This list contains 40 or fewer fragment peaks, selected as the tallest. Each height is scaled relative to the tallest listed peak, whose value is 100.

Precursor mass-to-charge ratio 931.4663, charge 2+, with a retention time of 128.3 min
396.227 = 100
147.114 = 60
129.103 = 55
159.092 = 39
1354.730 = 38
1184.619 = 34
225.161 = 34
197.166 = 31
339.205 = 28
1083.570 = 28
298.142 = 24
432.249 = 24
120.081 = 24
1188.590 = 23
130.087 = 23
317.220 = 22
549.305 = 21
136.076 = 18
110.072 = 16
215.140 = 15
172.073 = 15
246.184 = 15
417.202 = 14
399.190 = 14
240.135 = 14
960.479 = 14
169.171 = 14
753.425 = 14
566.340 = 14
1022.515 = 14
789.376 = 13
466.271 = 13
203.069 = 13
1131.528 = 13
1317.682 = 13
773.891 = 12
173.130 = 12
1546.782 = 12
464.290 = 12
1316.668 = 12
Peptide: DSITEKDLDNWIDAVK
Chance of being right: 99%
Formula: C81H128N20O30
Calculated mass: 1860.9105 Da
Mass error: +4.0 ppm
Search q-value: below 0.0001
Protein match: Small ribosomal subunit protein uS7m (CAALFM_C505250CA, Q5AK02)
Location: 47-62
Observed mass: 1860.918 Da
Residues whose order the peaks leave open: D1-S2, D9-N10, W11-I12
Peak assignments:
396.227 = 100 ?
147.114 = 60 y1
129.103 = 55 y1-H2O
159.092 = 39 W immonium
1354.730 = 38 ?
1184.619 = 34 ?
225.161 = 34 ?
197.166 = 31 ?
339.205 = 28 ?
1083.570 = 28 ?
298.142 = 24 b3-H2O
432.249 = 24 y4
120.081 = 24 ?
1188.590 = 23 y10
130.087 = 23 y1-NH3
317.220 = 22 y3
549.305 = 21 ?
136.076 = 18 ?
110.072 = 16 ?
215.140 = 15 ?
172.073 = 15 ?
246.184 = 15 y2
417.202 = 14 b4
399.190 = 14 b4-H2O
240.135 = 14 ?
960.479 = 14 y8
169.171 = 14 ?
753.425 = 14 ?
566.340 = 14 ?
1022.515 = 14 ?
789.376 = 13 b7
466.271 = 13 ?
203.069 = 13 b2
1131.528 = 13 b10
1317.682 = 13 y11 iso1
773.891 = 12 y13^2+
173.130 = 12 ?
1546.782 = 12 y13
464.290 = 12 ?
1316.668 = 12 y11

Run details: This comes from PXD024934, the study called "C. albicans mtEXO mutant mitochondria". The biological material was derived from Candida albicans. Sample details: material: isolated mitochondria; extract: FASP trypsin digest. The proteins underwent trypsin digestion. Spectra from LTQ Orbitrap Elite, fragmentation method HCD.